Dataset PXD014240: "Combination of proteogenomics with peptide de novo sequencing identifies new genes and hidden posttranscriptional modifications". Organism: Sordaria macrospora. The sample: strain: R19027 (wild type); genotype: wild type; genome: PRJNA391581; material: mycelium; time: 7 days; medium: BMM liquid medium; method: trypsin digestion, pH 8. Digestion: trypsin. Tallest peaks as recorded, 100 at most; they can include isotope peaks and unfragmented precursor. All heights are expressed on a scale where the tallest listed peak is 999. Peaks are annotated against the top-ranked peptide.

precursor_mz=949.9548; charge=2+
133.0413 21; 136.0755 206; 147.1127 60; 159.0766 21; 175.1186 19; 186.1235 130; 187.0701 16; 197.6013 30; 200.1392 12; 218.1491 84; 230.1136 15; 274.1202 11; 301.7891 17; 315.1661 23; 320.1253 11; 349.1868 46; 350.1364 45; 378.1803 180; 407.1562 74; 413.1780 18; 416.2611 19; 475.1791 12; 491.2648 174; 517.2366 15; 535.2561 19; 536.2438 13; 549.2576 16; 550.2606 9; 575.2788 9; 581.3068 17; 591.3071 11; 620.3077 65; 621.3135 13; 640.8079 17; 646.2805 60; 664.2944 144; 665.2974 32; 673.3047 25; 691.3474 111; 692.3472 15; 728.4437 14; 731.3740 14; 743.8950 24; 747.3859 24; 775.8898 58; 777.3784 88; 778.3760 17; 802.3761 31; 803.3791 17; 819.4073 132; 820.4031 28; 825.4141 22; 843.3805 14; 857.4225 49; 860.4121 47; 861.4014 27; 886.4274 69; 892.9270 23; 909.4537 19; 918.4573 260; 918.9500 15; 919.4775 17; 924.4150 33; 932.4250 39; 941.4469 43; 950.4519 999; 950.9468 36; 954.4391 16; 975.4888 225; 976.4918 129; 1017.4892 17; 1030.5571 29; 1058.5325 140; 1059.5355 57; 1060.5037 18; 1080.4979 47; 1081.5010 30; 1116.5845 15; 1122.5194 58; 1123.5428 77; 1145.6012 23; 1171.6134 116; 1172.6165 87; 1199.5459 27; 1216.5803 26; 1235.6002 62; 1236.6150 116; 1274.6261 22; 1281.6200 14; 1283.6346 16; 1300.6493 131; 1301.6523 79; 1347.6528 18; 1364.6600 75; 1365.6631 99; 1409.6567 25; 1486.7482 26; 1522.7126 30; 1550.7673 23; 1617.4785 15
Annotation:
* 133.0413 = imm(C(cam))
* 136.0755 = imm(Y)
* 147.1127 = y1
* 159.0766 = a2
* 186.1235 = GK internal
* 187.0701 = b2
* 200.1392 = y2-H2O
* 218.1491 = y2
* 274.1202 = LC(+57.02) internal
* 315.1661 = GKE internal
* 349.1868 = YGK internal
* 350.1364 = b3
* 378.1803 = y3
* 407.1562 = b4
* 491.2648 = y4
* 517.2366 = b5-H2O
* 535.2561 = b5
* 620.3077 = y5
* 621.3135 = y5 isotope
* 646.2805 = b6-H2O
* 664.2944 = b6
* 665.2974 = b6 isotope
* 691.3474 = y6
* 692.3472 = y6 isotope
* 777.3784 = b7
* 778.3760 = b7 isotope
* 802.3761 = y7-NH3
* 803.3791 = y7-NH3 isotope
* 819.4073 = y7
* 820.4031 = y7 isotope
* 860.4121 = b8-CH4SO
* 918.4573 = y8
* 924.4150 = b8
* 941.4469 = precursor-NH3^2
* 975.4888 = y9
* 976.4918 = y9 isotope
* 1058.5325 = y10-CH4SO
* 1059.5355 = y10-CH4SO isotope
* 1080.4979 = b10
* 1081.5010 = b10 isotope
* 1122.5194 = y10
* 1171.6134 = y11-CH4SO
* 1172.6165 = y11-CH4SO isotope
* 1235.6002 = y11
* 1300.6493 = y12-CH4SO
* 1301.6523 = y12-CH4SO isotope
* 1347.6528 = y12-NH3
* 1364.6600 = y12
* 1365.6631 = y12 isotope
Sequence: DAYGKELM(+15.99)GVQAELC(+57.02)AK, 99%
Theoretical neutral mass: 1897.8914 Da; Mass error: +1.9 ppm; Bonds covered: 15 of 16; Protein's organism: Sordaria macrospora; Observed mass: 1897.895 Da
Probably mixed in: QTNYGNRPSPTPFDEDSNTQALGAIR [z=3] - y1 175.1186, b2 230.1136, y4 416.2611, y7 728.4437, y10 1030.5571, y12 1274.6261